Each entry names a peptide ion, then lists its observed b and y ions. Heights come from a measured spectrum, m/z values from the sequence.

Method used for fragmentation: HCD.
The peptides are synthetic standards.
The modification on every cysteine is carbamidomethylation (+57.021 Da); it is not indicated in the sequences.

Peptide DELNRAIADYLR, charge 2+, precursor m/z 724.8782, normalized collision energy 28
175.119 14.28 y(1) / 451.266 71.44 y(3) /
602.844 28.56 y(10)++ / 667.365 100.00 y(11)++ /
998.490 71.44 b(9)

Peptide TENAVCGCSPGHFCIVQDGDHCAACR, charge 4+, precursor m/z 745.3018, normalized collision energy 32
175.119 16.66 y(1) / 231.098 61.47 b(2) /
297.118 4.17 y(7)+++ / 345.140 38.55 b(3) /
387.660 20.84 y(6)++ / 406.187 6.25 y(3) /
416.178 48.95 b(4) / 473.685 33.33 y(8)++ /
477.224 16.66 y(4) / 515.246 9.38 b(5) /
531.198 14.59 y(9)++ / 595.227 8.33 y(10)++ /
615.924 5.21 y(15)+++ / 637.254 27.08 y(5) /
644.761 9.38 y(11)++ / 667.282 21.88 y(17)+++ /
696.293 13.54 y(18)+++ / 701.304 14.59 y(12)++ /
749.636 6.25 y(19)+++ / 768.644 23.96 y(20)+++ /
774.313 29.17 y(6) / 781.319 10.42 y(13)++ /
821.987 100.00 y(21)+++ / 854.853 13.54 y(14)++ /
855.010 25.00 y(22)+++ / 878.689 6.25 y(23)+++ /
923.383 10.42 y(15)++ / 946.362 25.00 y(8) /
951.893 9.38 y(16)++ / 1000.420 61.47 y(17)++ /
1043.936 17.71 y(18)++ / 1061.389 18.75 y(9) /
1123.951 6.25 y(19)++ / 1152.462 19.79 y(20)++ /
1189.447 13.54 y(10) / 1232.477 13.54 y(21)++ /
1288.516 6.25 y(11) / 1561.630 5.21 y(13)

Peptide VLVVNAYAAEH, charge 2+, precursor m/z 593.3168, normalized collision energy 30
156.077 13.00 y(1) / 213.160 100.00 b(2) /
285.119 9.00 y(2) / 312.228 38.99 b(3) /
356.156 14.00 y(3) / 411.297 3.00 b(4) /
427.194 18.99 y(4) / 437.706 3.00 y(8)++ /
487.241 1.00 y(9)++ / 543.783 1.00 y(10)++ /
590.257 21.00 y(5) / 596.377 2.00 b(6) /
661.294 18.99 y(6) / 775.337 49.00 y(7) /
874.405 49.00 y(8) / 973.474 37.01 y(9) /
1086.558 4.00 y(10)

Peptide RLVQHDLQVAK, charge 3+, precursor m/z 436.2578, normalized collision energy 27
147.113 18.99 y(1) / 218.150 11.00 y(2) /
270.192 3.00 b(2) / 317.218 6.00 y(3) /
317.693 12.00 b(5)++ / 369.261 12.00 b(3) /
375.206 47.00 b(6)++ / 405.727 14.00 y(7)++ /
431.748 25.00 b(7)++ / 445.277 5.00 y(4) /
495.778 100.00 b(8)++ / 497.319 39.99 b(4) /
545.312 29.00 b(9)++ / 558.361 15.00 y(5) /
580.830 9.00 b(10)++ / 634.378 2.00 b(5) /
673.388 22.00 y(6) / 749.405 3.00 b(6) /
810.447 6.00 y(7) / 862.489 4.00 b(7) /
990.548 2.00 b(8)

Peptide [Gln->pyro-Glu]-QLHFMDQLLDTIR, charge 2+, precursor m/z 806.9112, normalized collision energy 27
175.119 15.00 y(1) / 288.203 5.00 y(2) /
362.182 100.00 b(3) / 389.251 33.01 y(3) /
504.278 25.00 y(4) / 509.251 58.98 b(4) /
617.362 24.00 y(5) / 640.291 23.00 b(5) /
694.853 42.99 y(11)++ / 730.446 17.00 y(6) /
755.318 24.00 b(6) / 858.504 25.00 y(7) /
883.377 15.00 b(7) / 973.531 42.99 y(8) /
996.461 13.00 b(8) / 1104.572 54.00 y(9) /
1109.545 7.00 b(9) / 1224.572 8.00 b(10) /
1251.640 38.99 y(10)

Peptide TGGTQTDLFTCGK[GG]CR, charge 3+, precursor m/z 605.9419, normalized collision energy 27
159.076 39.99 b(2) / 175.119 22.00 y(1) /
216.098 16.00 b(3) / 317.146 13.00 b(4) /
335.150 18.99 y(2) / 397.673 29.00 y(5)++ /
445.204 12.00 b(5) / 448.197 47.00 y(6)++ /
521.732 31.01 y(7)++ / 577.287 18.99 y(3) /
578.273 26.00 y(8)++ / 634.309 74.02 y(4) /
635.787 16.00 y(9)++ / 661.279 15.00 b(7) /
686.311 50.00 y(10)++ / 741.338 22.00 b(13)++ /
750.340 29.00 y(11)++ / 774.363 29.00 b(8) /
794.340 100.00 y(5) / 800.864 29.00 y(12)++ /
829.375 37.99 y(13)++ / 857.885 18.99 y(14)++ /
895.387 93.02 y(6) / 921.431 16.00 b(9) /
1042.456 35.01 y(7) / 1155.540 17.00 y(8)

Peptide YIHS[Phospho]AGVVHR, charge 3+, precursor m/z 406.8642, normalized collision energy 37
156.593 15.00 y(2)++ / 175.119 100.00 y(1) /
206.127 8.00 y(3)++ / 312.178 75.00 y(2) /
411.246 73.00 y(3) / 414.214 14.00 b(3) /
471.719 2.00 y(8)++ / 510.315 11.00 y(4) /
567.336 20.00 y(5) / 638.373 21.00 y(6) /
709.271 5.00 b(6)

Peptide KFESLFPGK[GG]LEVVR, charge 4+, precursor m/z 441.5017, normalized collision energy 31
175.119 9.00 y(1) / 274.187 7.00 y(2) /
276.171 2.00 b(2) / 337.870 2.00 y(8)+++ /
373.256 12.00 y(3) / 405.213 3.00 b(3) /
429.264 4.00 y(6)++ / 457.775 2.00 y(7)++ /
492.245 7.00 b(4) / 502.298 12.00 y(4) /
506.301 100.00 y(8)++ / 579.835 3.00 y(9)++ /
605.329 39.99 b(5) / 615.382 16.00 y(5) /
752.398 4.00 b(6) / 857.520 6.00 y(6) /
914.542 15.00 y(7)

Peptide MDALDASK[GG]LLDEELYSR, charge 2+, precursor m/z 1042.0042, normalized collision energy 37
175.119 36.01 y(1) / 247.075 100.00 b(2) /
262.151 18.99 y(2) / 318.112 96.00 b(3) /
425.214 25.00 y(3) / 538.298 37.01 y(4) /
546.223 10.00 b(5) / 667.341 27.00 y(5) /
796.384 75.00 y(6) / 911.411 64.01 y(7) /
1024.495 85.01 y(8) / 1137.579 79.00 y(9) /
1379.717 35.01 y(10) / 1466.749 40.99 y(11) /
1537.786 22.00 y(12) / 1652.813 20.00 y(13)

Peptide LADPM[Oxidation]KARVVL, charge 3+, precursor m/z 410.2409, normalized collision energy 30
132.102 4.00 y(1) / 185.128 8.00 b(2) /
231.170 2.00 y(2) / 300.155 4.00 b(3) /
416.757 6.00 y(7)++ / 450.242 2.00 b(8)++ /
465.284 100.00 y(8)++ / 486.340 3.00 y(4) /
499.776 1.00 b(9)++ / 522.797 9.00 y(9)++ /
549.310 1.00 b(10)++ / 557.377 12.00 y(5) /
558.316 17.00 y(10)++ / 685.472 14.00 y(6) /
832.507 3.00 y(7) / 929.560 3.00 y(8)

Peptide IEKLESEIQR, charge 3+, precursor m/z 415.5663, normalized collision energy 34
175.119 33.01 y(1) / 208.634 2.00 y(3)++ /
243.134 12.00 b(2) / 303.178 46.00 y(2) /
371.229 23.00 b(3) / 416.262 62.01 y(3) /
484.313 2.00 b(4) / 501.783 18.99 y(8)++ /
545.304 22.00 y(4) / 613.356 4.00 b(5) /
632.336 75.00 y(5) / 700.388 1.00 b(6) /
761.379 79.98 y(6) / 829.430 2.00 b(7) /
874.463 100.00 y(7)